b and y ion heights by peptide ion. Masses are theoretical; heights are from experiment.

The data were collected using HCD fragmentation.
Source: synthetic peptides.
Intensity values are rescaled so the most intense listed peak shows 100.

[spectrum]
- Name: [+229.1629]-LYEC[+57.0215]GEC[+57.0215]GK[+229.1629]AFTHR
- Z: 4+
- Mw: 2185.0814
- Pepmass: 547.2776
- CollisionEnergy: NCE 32
m/z	I(rel)	ion
156.593	1	y2++
175.119	11	y1
312.178	4	y2
316.169	1	y5++
343.254	11	b1
349.208	1	y7+++
402.552	8	y8+++
413.226	7	y3
445.566	1	y9+++
464.573	4	y10+++
494.798	4	y6++
506.318	33	b2
517.917	5	y11+++
523.309	46	y7++
560.294	10	y4
603.324	100	y8++
631.331	9	y5
635.360	46	b3
667.845	21	y9++
696.356	53	y10++
776.372	15	y11++
778.386	4	b9++
795.391	14	b4
813.905	2	b10++
852.412	22	b5
981.455	14	b6

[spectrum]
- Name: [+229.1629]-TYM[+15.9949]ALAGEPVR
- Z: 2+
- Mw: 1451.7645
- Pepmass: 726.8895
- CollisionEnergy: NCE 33
m/z	I(rel)	ion
175.119	59	y1
274.187	2	y2
331.218	48	b1
371.240	100	y3
494.281	23	b2
500.283	2	y4
557.304	10	y5
628.341	15	y6
641.317	8	b3
712.354	12	b4
741.425	13	y7
812.462	19	y8
825.438	11	b5
896.475	11	b6
953.496	5	b7
959.498	3	y9
1082.539	19	b8
1122.561	4	y10
1278.660	2	b10

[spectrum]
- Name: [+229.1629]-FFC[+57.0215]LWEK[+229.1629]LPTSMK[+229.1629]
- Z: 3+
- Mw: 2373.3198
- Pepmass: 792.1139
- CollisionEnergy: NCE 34
m/z	I(rel)	ion
631.899	1	y7++
735.404	4	b7++
791.946	13	b8++
792.449	100	y5

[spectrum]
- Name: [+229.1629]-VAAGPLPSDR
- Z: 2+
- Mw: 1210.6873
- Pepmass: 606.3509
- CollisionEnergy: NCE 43
m/z	I(rel)	ion
175.119	100	y1
290.146	6	y2
329.239	46	b1
377.178	2	y3
400.276	34	b2
471.313	20	b3
474.231	15	y4
528.334	47	b4
625.387	4	b5
684.367	4	y6
738.471	9	b6
741.389	6	y7
812.426	6	y8
883.463	13	y9
1037.583	3	b9

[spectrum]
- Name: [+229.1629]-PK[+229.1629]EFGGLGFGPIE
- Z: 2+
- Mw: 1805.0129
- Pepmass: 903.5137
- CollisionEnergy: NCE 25
m/z	I(rel)	ion
261.145	1	y2
358.197	17	y3
415.219	18	y4
562.287	5	y5
594.363	6	b7++
619.309	9	y6
622.874	8	b8++
684.481	2	b2
696.408	37	b9++
724.919	36	b10++
732.393	2	y7
773.445	5	b11++
789.414	2	y8
813.523	4	b3
829.987	100	b12++
846.436	2	y9
960.592	4	b4
993.504	2	y10
1017.613	2	b5
1074.635	3	b6
1187.719	8	b7
1244.740	4	b8
1391.809	5	b9
1448.830	4	b10

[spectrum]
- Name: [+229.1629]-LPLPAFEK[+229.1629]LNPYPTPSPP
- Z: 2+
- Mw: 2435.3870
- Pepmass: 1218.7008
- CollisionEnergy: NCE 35
m/z	I(rel)	ion
116.071	4	y1
213.123	100	y2
300.155	4	y3
343.254	75	b1
397.208	16	y4
440.307	10	b2
498.256	3	y5
553.391	27	b3
595.309	10	y6
721.481	4	b5
734.471	7	b9++
758.372	3	y7
791.492	48	b10++
840.018	13	b11++
855.425	6	y8
868.549	5	b6
921.550	31	b12++
997.592	4	b7
1020.600	10	b14++
1112.643	4	b16++
1354.850	7	b8
1467.934	4	b9
1581.977	12	b10

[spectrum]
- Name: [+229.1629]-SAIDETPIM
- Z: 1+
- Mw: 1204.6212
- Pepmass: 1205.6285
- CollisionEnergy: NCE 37
m/z	I(rel)	ion
263.142	2	y2
317.202	23	b1
360.195	2	y3
388.239	45	b2
501.323	20	b3
616.350	100	b4
745.393	52	b5
846.441	16	b6
943.493	3	b7
1056.578	1	b8

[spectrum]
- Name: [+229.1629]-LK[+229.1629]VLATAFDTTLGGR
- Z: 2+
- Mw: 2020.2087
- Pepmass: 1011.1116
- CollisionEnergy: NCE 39
m/z	I(rel)	ion
175.119	23	y1
232.140	3	y2
289.162	9	y3
343.254	23	b1
402.246	7	y4
503.294	8	y5
578.397	20	b7++
604.341	100	y6
651.931	8	b8++
700.512	39	b2
709.445	33	b9++
719.368	5	y7
759.968	6	b10++
799.581	23	b3
839.988	5	y14++
866.437	3	y8
912.665	21	b4
937.474	9	y9
983.702	14	b5
1038.521	9	y10
1084.749	9	b6
1109.559	12	y11
1155.786	6	b7
1222.643	14	y12
1302.855	3	b8
1321.711	13	y13
1417.882	17	b9
1678.969	5	y14